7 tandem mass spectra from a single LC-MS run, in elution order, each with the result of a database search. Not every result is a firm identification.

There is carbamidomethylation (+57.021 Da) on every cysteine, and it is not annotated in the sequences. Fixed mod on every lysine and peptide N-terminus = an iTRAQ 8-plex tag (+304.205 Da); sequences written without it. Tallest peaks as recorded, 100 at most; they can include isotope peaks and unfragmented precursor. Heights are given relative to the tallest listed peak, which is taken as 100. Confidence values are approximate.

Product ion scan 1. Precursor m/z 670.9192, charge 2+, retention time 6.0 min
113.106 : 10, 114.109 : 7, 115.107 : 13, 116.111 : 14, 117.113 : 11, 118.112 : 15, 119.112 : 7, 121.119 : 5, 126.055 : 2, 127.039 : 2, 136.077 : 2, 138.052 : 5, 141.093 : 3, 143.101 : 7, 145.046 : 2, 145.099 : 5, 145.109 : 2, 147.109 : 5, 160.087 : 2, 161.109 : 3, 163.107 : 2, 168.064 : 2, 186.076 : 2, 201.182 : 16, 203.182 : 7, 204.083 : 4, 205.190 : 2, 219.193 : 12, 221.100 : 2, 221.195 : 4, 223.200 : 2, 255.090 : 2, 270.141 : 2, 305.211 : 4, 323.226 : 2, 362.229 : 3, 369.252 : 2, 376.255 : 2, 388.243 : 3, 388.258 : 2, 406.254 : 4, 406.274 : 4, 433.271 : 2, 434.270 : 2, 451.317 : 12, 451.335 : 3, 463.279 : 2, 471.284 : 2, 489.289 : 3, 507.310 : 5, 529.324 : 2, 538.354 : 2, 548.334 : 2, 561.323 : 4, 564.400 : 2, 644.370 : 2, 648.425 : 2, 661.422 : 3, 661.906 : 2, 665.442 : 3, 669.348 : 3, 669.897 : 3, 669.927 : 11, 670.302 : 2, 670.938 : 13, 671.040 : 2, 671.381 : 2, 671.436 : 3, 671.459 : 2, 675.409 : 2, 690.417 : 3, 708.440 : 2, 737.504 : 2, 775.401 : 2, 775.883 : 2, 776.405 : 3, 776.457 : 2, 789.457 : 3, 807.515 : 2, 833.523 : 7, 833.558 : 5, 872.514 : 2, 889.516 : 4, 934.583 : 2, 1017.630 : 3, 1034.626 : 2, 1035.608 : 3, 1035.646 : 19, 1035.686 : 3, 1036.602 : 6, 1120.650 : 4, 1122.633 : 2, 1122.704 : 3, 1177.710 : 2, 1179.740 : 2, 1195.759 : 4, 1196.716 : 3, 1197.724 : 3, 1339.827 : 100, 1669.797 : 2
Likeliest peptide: TTPATIK via the M+1 peak (0.60)
Assigned peaks: 451.317 y1 | 564.400 y2 | 665.442 y3 | 833.523 y5 | 934.583 y6 | 406.254 b1 | 507.310 b2 | 675.409 b4 | 776.457 b5 | 889.516 b6 | 648.425 y3-NH3 | 489.289 b2-H2O | 661.422 prec-H2O 2+ | 661.906 prec-NH3 2+ | 1339.827 prec | 305.211 cleaved tag | 113.106 tag reporter | 114.109 tag reporter | 115.107 tag reporter | 116.111 tag reporter | 117.113 tag reporter | 118.112 tag reporter | 119.112 tag reporter | 121.119 tag reporter

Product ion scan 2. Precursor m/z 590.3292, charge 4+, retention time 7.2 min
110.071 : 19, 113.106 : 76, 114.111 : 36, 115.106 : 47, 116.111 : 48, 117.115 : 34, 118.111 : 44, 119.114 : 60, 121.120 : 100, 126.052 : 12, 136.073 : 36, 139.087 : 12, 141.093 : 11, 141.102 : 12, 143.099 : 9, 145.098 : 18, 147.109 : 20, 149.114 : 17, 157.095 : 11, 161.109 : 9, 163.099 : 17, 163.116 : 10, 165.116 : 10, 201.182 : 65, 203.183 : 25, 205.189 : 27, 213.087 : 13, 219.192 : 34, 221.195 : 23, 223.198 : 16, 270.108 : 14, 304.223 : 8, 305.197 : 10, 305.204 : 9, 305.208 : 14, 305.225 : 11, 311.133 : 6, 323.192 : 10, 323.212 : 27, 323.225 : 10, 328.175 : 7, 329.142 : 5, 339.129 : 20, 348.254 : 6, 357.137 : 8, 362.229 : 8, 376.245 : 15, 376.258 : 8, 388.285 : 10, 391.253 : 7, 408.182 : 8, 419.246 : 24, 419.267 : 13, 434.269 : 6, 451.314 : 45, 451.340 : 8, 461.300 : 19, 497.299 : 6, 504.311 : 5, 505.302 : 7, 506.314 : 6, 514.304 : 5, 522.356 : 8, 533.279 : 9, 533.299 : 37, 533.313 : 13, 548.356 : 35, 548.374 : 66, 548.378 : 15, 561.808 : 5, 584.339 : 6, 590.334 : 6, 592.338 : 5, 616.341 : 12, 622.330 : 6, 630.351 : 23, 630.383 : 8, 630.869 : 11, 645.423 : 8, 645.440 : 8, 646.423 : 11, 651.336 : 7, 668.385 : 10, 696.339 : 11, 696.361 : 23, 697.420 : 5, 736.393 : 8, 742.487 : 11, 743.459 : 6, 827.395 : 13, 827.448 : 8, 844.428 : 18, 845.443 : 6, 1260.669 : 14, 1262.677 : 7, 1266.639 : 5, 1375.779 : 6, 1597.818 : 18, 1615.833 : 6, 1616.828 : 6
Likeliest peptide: NNYMKPDGSPPPK via the M+1 peak (0.99)
Assigned peaks: 451.314 y1 | 548.374 y2 | 645.423 y3 | 323.212 y3 2+ | 742.487 y4 | 533.299 b2 | 696.361 b3 | 827.395 b4 | 630.351 b5 2+ | 736.393 b7 2+ | 1615.833 b9 | 1597.818 b9-H2O | 391.253 a1 | 505.302 a2 | 270.108 internal-PDG | 136.073 Imm-Y | 113.106 tag reporter | 114.111 tag reporter | 115.106 tag reporter | 116.111 tag reporter | 117.115 tag reporter | 118.111 tag reporter | 119.114 tag reporter | 121.120 tag reporter | 646.423 y3 isotope | 1616.828 b9 isotope

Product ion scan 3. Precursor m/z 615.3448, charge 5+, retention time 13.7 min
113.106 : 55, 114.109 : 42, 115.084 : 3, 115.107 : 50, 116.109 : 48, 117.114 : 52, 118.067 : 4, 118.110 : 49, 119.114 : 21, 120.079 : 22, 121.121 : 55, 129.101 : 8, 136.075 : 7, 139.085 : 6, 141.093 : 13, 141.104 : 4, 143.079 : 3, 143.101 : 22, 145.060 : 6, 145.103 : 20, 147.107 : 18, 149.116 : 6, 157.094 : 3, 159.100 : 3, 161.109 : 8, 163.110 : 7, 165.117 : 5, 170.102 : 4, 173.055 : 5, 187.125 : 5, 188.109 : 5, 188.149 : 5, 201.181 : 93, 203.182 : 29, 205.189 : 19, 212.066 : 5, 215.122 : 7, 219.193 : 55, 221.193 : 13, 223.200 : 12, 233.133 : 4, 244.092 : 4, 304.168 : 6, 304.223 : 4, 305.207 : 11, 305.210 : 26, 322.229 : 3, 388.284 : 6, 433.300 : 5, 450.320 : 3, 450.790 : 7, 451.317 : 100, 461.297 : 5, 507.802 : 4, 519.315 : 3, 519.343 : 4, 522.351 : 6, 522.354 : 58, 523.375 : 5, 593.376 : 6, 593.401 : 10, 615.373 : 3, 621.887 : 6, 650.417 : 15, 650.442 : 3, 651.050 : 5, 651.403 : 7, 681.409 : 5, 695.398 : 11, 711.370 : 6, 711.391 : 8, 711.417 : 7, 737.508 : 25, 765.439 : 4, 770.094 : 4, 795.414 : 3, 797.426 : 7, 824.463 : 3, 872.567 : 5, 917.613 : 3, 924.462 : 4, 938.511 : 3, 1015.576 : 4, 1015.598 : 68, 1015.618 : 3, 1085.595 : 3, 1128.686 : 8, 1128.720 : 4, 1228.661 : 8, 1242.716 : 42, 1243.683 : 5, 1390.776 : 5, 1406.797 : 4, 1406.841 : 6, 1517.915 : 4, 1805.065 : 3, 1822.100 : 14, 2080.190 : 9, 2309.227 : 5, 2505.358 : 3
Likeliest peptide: KYDLNFKEENNN(+0.98)GAAK (0.98)
Assigned peaks: 451.317 y1 | 522.354 y2 | 593.401 y3 | 650.417 y4 | 765.439 y5 | 737.508 b1 | 450.790 b2 2+ | 1015.598 b3 | 1128.686 b4 | 1242.716 b5 | 695.398 b6 2+ | 1822.100 b7 | 651.050 b8 3+ | 2080.190 b9 | 770.094 b11 3+ | 1805.065 b7-NH3 | 872.567 a2 | 244.092 internal-N(+0.98)GA | 136.075 Imm-Y | 305.210 cleaved tag | 113.106 tag reporter | 114.109 tag reporter | 115.107 tag reporter | 116.109 tag reporter | 117.114 tag reporter | 118.110 tag reporter | 119.114 tag reporter | 121.121 tag reporter

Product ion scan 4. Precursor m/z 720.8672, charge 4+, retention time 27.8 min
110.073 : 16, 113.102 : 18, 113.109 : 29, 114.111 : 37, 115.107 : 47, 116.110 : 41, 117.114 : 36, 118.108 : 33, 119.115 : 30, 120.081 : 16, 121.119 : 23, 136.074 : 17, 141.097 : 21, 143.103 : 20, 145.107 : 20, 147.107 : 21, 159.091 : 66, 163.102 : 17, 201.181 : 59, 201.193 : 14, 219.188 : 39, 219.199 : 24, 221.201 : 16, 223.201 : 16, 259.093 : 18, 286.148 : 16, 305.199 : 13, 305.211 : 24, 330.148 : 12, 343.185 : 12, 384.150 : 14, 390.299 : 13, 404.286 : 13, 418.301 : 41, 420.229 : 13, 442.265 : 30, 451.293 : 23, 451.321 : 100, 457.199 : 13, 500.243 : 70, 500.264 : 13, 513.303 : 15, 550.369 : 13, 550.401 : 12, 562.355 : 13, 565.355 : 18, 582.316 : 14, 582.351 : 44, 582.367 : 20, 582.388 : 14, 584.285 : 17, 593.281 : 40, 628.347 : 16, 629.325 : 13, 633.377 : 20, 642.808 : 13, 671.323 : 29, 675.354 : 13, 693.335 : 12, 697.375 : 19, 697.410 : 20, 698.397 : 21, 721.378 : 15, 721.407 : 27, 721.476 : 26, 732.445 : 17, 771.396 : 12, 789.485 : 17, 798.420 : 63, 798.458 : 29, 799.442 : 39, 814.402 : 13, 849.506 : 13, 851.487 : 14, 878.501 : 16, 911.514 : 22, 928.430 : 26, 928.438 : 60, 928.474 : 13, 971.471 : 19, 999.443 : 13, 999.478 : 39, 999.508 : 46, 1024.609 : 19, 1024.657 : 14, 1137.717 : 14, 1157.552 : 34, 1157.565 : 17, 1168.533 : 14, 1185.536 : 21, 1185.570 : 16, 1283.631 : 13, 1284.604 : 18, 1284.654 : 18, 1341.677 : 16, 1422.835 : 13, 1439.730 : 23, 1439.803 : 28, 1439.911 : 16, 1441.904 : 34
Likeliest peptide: HAN(+0.98)GENAWVGIDGNTGAITDMK (0.95)
Assigned peaks: 451.321 y1 | 582.351 y2 | 697.375 y3 | 798.420 y4 | 911.514 y5 | 442.265 b1 | 513.303 b2 | 628.347 b3 | 343.185 b4 2+ | 814.402 b5 | 928.438 b6 | 999.478 b7 | 500.243 b7 2+ | 1185.570 b8 | 593.281 b8 2+ | 1284.604 b9 | 642.808 b9 2+ | 671.323 b10 2+ | 1168.533 b8-NH3 | 584.285 b8-H2O 2+ | 1157.552 a8 | 110.073 Imm-H | 159.091 Imm-W | 305.211 cleaved tag | 113.102 tag reporter | 113.109 tag reporter | 114.111 tag reporter | 115.107 tag reporter | 116.110 tag reporter | 117.114 tag reporter | 118.108 tag reporter | 119.115 tag reporter | 121.119 tag reporter

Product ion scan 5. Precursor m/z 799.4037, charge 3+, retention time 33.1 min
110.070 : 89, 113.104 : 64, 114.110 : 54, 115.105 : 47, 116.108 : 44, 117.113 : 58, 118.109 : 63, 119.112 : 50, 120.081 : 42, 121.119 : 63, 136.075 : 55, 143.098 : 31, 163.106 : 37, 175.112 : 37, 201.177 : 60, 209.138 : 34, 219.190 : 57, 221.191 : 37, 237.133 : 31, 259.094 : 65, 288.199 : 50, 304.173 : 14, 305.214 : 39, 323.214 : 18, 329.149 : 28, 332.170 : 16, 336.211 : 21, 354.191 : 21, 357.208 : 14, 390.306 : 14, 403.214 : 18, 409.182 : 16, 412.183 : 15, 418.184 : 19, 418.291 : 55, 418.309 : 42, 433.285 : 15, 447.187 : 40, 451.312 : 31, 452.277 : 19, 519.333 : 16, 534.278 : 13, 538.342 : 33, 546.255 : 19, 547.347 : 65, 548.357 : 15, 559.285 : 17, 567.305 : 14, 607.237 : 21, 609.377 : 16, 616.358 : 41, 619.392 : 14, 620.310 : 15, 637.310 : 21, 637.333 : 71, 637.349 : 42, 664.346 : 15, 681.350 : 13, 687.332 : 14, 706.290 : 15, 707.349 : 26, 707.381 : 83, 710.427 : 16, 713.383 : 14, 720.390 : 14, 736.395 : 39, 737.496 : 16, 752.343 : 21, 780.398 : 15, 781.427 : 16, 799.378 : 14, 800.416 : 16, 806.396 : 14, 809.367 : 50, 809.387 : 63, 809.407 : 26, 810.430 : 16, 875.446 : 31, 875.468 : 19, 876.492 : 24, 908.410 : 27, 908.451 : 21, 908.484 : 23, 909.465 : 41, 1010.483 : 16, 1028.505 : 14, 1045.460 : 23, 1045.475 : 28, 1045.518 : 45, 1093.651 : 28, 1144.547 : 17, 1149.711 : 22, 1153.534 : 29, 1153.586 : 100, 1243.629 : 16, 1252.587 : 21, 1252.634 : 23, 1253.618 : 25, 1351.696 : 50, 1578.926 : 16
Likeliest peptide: IECPAYDVVHVGN(+0.98)GYEIR (0.98)
Assigned peaks: 288.199 y2 | 637.333 y5 | 752.343 y6 | 809.387 y7 | 908.451 y8 | 1045.518 y9 | 1243.629 y11 | 418.291 b1 | 547.347 b2 | 707.381 b3 | 875.468 b5 | 1153.534 b7 | 1252.634 b8 | 1351.696 b9 | 620.310 y5-NH3 | 1028.505 y9-NH3 | 390.306 a1 | 329.149 internal-VGN(+0.98)G | 409.182 internal-HVGN(+0.98) | 447.187 internal-PAYD | 546.255 internal-PAYDV | 110.070 Imm-H | 136.075 Imm-Y | 305.214 cleaved tag | 113.104 tag reporter | 114.110 tag reporter | 115.105 tag reporter | 116.108 tag reporter | 117.113 tag reporter | 118.109 tag reporter | 119.112 tag reporter | 121.119 tag reporter

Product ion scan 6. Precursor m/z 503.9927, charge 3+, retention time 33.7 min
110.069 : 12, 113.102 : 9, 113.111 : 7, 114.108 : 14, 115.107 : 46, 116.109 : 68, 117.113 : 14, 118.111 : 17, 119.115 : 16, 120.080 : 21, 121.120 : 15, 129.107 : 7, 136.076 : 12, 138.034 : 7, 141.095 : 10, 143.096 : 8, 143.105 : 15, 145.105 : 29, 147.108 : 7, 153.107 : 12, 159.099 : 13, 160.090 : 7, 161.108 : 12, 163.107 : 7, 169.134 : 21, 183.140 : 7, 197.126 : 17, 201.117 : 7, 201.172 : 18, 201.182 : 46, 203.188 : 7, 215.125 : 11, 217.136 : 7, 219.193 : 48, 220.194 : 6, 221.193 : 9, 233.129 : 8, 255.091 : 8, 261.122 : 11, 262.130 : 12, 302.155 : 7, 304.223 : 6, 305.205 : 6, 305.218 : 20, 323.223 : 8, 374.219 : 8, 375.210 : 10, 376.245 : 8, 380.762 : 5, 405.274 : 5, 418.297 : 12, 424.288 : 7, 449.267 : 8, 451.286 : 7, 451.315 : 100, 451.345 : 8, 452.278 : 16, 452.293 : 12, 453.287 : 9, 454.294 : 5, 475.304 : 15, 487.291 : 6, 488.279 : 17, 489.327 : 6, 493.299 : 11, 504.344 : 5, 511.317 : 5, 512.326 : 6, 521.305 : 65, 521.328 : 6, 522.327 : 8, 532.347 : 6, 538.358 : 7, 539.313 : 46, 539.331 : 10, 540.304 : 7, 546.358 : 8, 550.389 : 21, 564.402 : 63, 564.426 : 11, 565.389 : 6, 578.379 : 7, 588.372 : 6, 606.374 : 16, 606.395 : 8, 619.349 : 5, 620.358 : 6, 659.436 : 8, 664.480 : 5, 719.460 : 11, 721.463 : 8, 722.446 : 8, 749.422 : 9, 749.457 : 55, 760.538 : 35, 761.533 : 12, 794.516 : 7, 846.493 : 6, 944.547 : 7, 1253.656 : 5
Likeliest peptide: FSPLPVLK via the M+1 peak (0.98)
Assigned peaks: 451.315 y1 | 564.402 y2 | 760.538 y4 | 380.762 y4 2+ | 452.278 b1 | 539.313 b2 | 749.457 b4 | 846.493 b5 | 521.305 b2-H2O | 424.288 a1 | 511.317 a2 | 113.102 tag reporter | 113.111 tag reporter | 114.108 tag reporter | 115.107 tag reporter | 116.109 tag reporter | 117.113 tag reporter | 118.111 tag reporter | 119.115 tag reporter | 121.120 tag reporter

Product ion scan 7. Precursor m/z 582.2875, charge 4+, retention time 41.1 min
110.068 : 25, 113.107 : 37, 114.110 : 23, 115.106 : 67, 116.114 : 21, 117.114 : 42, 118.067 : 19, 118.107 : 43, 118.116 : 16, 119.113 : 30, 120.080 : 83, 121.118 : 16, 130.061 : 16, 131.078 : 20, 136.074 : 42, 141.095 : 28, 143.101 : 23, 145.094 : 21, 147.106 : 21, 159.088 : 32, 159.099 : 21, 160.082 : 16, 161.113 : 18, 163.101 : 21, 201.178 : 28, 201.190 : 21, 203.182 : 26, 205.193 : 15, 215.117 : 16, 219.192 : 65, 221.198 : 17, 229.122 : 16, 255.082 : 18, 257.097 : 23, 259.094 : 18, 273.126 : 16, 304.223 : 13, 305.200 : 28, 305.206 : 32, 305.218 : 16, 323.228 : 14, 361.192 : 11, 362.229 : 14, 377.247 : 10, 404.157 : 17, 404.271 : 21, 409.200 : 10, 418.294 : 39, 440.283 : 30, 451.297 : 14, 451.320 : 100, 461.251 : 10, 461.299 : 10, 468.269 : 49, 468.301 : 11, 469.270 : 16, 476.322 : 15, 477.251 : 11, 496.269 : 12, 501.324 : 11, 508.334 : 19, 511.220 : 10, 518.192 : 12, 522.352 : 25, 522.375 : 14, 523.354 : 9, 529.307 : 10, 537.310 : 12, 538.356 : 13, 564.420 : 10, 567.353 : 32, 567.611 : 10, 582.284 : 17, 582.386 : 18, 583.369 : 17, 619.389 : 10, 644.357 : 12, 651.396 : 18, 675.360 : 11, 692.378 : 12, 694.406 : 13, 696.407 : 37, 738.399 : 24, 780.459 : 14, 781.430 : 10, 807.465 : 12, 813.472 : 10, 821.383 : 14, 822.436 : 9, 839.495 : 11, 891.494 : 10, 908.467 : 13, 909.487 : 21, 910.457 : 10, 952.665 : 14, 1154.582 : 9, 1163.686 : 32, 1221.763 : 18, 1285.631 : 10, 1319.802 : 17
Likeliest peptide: YVEWSANMMEEEAK via the M+1 peak (0.95); alternatively YVEWSAN(+0.98)MMEEEAK (0.05)
Either deamidation, or the instrument picked a heavier isotope.
Assigned peaks (first sequence): 451.320 y1 | 522.352 y2 | 651.396 y3 | 780.459 y4 | 909.487 y5 | 468.269 b1 | 567.353 b2 | 1154.582 b7 | 1285.631 b8 | 440.283 a1 | 136.074 Imm-Y | 113.107 tag reporter | 114.110 tag reporter | 115.106 tag reporter | 116.114 tag reporter | 117.114 tag reporter | 118.107 tag reporter | 118.116 tag reporter | 119.113 tag reporter | 121.118 tag reporter | 469.270 b1 isotope | 523.354 y2 isotope

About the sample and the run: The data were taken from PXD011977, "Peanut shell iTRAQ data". Organism(s): Arachis hypogaea. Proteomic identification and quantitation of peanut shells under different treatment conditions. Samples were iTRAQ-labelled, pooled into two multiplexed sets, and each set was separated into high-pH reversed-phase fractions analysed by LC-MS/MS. Sample details: run type: fraction series; material: shell; extract: high-pH reversed-phase peptide fraction; itraq channels: mixed treatment conditions. Cleavage enzyme: trypsin. What were the spectra measured on? TripleTOF 5600.